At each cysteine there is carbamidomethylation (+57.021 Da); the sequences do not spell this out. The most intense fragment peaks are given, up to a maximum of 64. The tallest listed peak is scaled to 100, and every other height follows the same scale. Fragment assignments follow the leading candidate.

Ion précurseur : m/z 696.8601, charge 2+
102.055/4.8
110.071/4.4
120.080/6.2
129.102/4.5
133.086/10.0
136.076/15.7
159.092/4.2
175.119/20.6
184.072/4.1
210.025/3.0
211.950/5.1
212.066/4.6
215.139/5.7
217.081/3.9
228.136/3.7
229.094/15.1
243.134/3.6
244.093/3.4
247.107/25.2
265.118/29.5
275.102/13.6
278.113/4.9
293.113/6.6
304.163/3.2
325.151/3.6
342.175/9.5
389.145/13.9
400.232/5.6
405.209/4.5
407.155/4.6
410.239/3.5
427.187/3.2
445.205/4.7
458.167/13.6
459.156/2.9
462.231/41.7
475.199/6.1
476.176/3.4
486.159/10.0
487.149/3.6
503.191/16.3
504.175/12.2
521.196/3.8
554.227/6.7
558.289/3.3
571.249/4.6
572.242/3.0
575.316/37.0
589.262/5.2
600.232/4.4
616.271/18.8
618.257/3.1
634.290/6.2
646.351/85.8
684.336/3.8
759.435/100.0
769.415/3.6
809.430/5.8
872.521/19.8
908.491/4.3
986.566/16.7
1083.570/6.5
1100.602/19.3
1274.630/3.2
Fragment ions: 759.435 y7, 646.351 y6, 462.231 y4, 575.316 y5, 265.118 a2, 175.119 y1, 872.521 y8, 1100.602 y10, 616.271 b5-H2O, 986.566 y9, 503.191 b4-H2O, 136.076 immonium Y, 229.094 internal NN, 389.145 b3-H2O, 275.102 b2-H2O, 504.175 b4-NH3, 342.175 internal NNL, 293.113 b2, 1083.570 y10-NH3, 634.290 b5, 278.113 internal YN, 102.055 a1, 445.205 y4-NH3, 407.155 b3, 405.209 y3, 521.196 b4, 228.136 internal NL, 558.289 y5-NH3, 304.163 y2
Assignment: EYNNLLALGTER
Chance of being right: 0.99
Modifications: none | Chemical formula: C60H97N17O21 | Precursor error: +0.8 ppm | Share of listed intensity explained: 74% | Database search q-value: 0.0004 | Precursor neutral mass: 1391.706 Da | Order not shown by the fragments: E1-Y2

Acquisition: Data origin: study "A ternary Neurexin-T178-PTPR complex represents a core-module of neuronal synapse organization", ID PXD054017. The study covers Mus musculus and Rattus norvegicus. Protease used: trypsin.